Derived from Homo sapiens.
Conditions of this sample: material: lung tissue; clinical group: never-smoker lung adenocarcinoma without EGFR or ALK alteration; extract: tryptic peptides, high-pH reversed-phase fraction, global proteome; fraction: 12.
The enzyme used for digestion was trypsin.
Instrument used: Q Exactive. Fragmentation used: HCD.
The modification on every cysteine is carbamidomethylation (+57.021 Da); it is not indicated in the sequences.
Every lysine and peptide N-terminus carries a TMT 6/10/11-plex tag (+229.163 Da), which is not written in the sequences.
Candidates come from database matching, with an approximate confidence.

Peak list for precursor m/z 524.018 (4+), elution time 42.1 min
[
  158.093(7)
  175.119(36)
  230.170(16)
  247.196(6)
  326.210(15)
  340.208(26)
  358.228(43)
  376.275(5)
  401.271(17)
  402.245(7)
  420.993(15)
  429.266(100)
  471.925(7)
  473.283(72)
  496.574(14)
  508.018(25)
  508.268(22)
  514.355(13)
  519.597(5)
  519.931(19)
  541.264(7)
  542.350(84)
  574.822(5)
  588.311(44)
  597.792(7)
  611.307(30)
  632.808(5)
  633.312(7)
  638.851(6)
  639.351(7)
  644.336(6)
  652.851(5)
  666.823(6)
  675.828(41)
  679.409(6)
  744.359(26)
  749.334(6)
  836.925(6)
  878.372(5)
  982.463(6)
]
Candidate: QALHEM(ox)REQHDAQVR
Assignment confidence: 0.99
Theoretical neutral mass: 2092.0435 Da
Backbone bonds with an ion: 9 of 14
Precursor neutral mass: 2092.043 Da
Cleavage: one end was not made by the enzyme
Fragment ions: y1-NH3 = 158.093; y1 = 175.119; whole tag = 230.170; b4++ = 340.208; b1 = 358.228; a2 = 401.271; y3 = 402.245; b2 = 429.266; y4 = 473.283; prec-CH4SO++++ = 508.018; prec-CH4SO++++ M+1 = 508.268; a3 = 514.355; b3 = 542.350; y5 = 588.311; b4 = 679.409; y8 = 982.463